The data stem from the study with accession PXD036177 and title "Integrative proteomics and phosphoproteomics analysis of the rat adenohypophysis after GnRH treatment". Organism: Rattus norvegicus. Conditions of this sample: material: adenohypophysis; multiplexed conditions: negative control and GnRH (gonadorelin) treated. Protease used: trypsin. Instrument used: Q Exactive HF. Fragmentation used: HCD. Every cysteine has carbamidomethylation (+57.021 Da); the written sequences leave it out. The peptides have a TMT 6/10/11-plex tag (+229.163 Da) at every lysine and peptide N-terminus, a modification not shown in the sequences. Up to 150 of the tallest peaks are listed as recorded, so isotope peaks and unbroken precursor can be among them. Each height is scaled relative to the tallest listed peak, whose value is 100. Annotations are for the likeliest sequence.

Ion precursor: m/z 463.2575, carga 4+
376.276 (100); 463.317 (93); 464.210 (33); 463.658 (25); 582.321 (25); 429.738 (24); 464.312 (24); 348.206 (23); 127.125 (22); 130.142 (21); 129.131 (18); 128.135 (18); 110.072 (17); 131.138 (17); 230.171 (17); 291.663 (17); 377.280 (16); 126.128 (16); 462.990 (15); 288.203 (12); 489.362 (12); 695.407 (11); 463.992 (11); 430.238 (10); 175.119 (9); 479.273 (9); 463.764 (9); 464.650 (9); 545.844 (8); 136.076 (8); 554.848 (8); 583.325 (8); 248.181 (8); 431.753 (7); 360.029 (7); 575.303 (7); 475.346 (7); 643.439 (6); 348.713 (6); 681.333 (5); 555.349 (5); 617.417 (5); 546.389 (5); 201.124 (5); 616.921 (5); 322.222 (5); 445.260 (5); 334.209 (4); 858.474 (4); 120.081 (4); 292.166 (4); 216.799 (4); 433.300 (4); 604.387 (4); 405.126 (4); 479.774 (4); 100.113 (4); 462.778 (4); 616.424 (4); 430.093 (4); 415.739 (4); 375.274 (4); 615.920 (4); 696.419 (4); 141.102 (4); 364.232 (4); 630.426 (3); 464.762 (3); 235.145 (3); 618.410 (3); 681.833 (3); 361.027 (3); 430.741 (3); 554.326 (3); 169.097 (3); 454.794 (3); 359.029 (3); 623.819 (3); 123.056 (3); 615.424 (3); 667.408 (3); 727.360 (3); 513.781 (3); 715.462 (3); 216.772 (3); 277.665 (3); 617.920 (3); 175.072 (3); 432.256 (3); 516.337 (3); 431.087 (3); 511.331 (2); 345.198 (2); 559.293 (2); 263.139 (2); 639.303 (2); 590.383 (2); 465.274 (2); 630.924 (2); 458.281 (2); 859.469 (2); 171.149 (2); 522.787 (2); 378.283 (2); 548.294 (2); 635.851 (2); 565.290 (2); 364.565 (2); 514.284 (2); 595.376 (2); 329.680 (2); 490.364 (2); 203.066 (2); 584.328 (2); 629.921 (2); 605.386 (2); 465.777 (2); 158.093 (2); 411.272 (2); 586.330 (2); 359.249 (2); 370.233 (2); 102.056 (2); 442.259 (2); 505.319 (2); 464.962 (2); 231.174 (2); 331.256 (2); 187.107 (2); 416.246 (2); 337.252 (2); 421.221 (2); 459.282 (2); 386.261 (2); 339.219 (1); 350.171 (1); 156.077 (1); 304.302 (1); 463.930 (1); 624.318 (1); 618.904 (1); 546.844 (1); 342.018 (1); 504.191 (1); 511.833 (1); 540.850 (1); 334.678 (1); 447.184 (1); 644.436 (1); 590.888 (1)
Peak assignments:
y1: 376.276
y2: 489.362
y3: 604.387
b2: 445.260
b3: 582.321
b3 2+: 291.663
b4: 695.407
b4 2+: 348.206
b5: 858.474
b5 2+: 429.738
b6 2+: 479.273
b7 2+: 522.787
b9 2+: 623.819
b10 2+: 681.333
y1-NH3: 359.249
b3-NH3: 565.290
b5-NH3 2+: 421.221
b7-H2O 2+: 513.781
a3: 554.326
a4: 667.408
internal VS-H2O: 169.097
internal SS: 175.072
internal VS: 187.107
internal SD: 203.066
internal YV-CO: 235.145
internal YV: 263.139
internal YVS: 350.171
internal SSDD: 405.126
imm(H): 110.072
imm(Y): 136.076
tag ion: 230.171
tag reporter: 126.128
tag reporter: 127.125
tag reporter: 128.135
tag reporter: 129.131
tag reporter: 130.142
tag reporter: 131.138
tag ion 13C: 231.174
b3 2+ 13C: 292.166
y1 13C: 377.280
y1 13C2: 378.283
b5 2+ 13C: 430.238
b5 2+ 13C2: 430.741
b6 2+ 13C: 479.774
y2 13C: 490.364
b7-H2O 2+ 13C: 514.284
b3 13C: 583.325
b3 13C2: 584.328
y3 13C: 605.386
b9 2+ 13C: 624.318
b10 2+ 13C: 681.833
First choice: TNHIYVSSDDIK - 99%
Elemental formula: C76[13C]8H134N18[15N]2O26; Calculated monoisotopic mass: 1848.9987 Da; Mass error: +1.2 ppm; Intensity explained: 49%; Cleavages seen: 9 of 11; Residues whose order the peaks leave open: T1-N2, S8-D9